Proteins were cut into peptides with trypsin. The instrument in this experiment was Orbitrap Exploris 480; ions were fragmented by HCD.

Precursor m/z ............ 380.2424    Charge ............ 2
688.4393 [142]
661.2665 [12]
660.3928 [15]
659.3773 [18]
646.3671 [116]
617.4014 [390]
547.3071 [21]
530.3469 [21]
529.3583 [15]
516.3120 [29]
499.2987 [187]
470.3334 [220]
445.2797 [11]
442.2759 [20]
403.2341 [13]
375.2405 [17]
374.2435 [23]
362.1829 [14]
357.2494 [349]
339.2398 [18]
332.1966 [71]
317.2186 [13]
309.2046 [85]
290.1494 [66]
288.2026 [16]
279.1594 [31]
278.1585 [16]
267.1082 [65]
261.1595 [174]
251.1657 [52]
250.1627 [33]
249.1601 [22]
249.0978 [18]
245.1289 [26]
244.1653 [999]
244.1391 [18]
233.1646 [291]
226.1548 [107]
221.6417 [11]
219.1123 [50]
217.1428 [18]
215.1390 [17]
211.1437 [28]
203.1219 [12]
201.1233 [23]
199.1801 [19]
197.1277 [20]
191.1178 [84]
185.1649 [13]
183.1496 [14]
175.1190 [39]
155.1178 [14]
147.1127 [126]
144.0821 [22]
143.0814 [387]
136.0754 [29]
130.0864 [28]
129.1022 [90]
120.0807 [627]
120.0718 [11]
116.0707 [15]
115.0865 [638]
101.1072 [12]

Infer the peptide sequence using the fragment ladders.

For precursor m/z 380.2424 and charge 2+: neutral mass 758.470 Da.

Reading the y ions from the C-terminus, with water plus a proton (19.018) as the start:
y1 147.1127: +128.0949 = K
y2 244.1653: +97.0526 = P
y3 357.2494: +113.0841 = L/I
y4 470.3334: +113.0840 = L/I
y5 617.4014: +147.0680 = F
y6 688.4393: +71.0379 = A
Spacing between the final y ion and MH+: 71.04 = A

For the b series, read from the N-terminus and start from a proton (1.007):
b2 143.0814: +142.0741 = perhaps A + A
b3 290.1494: +147.0680 = F
b4 403.2341: +113.0847 = L/I
From the last b ion up to MH+ less water: 338.23 = unidentified residues

The matched peptide reads AAFILPK and has a calculated mass of 758.469 Da. Caveat: nothing in these steps tells L from I.

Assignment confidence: 99%
Peak labels: 147.1127 (y1), 244.1653 (y2), 357.2494 (y3), 470.3334 (y4), 617.4014 (y5), 309.2046 (y5++), 688.4393 (y6), 143.0814 (b2), 290.1494 (b3), 403.2341 (b4), 129.1022 (y1-H2O), 130.0864 (y1-NH3), 226.1548 (y2-H2O), 339.2398 (y3-H2O), 115.0865 (a2), 375.2405 (a4), 183.1496 (LP-CO internal), 191.1178 (AF-CO internal), 211.1437 (LP internal), 219.1123 (AF internal), 233.1646 (FI-CO internal), 261.1595 (FI internal), 332.1966 (AFI internal), 374.2435 (FIL internal), 445.2797 (AFIL internal), 101.1072 (immonium K), 120.0807 (immonium F)